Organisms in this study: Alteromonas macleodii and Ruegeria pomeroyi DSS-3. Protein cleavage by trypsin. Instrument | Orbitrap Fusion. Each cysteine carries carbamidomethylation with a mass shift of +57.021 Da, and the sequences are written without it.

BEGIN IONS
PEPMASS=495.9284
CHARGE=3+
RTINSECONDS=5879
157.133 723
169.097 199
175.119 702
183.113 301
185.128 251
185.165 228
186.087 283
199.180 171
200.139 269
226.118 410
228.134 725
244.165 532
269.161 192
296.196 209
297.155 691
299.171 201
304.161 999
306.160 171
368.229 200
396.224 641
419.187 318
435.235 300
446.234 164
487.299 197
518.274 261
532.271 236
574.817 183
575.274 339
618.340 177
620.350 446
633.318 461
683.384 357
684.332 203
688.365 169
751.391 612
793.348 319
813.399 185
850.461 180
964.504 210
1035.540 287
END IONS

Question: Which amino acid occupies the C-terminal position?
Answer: It is arginine (R).

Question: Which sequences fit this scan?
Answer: ALPAGAVLCTLDER (near certain)

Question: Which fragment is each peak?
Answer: 157.13 = a(2), 175.12 = y(1), 185.13 = b(2), 226.12 = int PAG, 228.13 = int GAV, 297.16 = int PAGA, 299.17 = int AGAV, 304.16 = y(2), 396.22 = int PAGAV, 419.19 = y(3), 532.27 = y(4), 633.32 = y(5), 793.35 = y(6)
Probably mixed in: DRLALNIIEAAER (3+, m/z 495.28): 446.23 = y(4), 575.27 = y(5), 683.38 = b(6), 688.37 = y(6)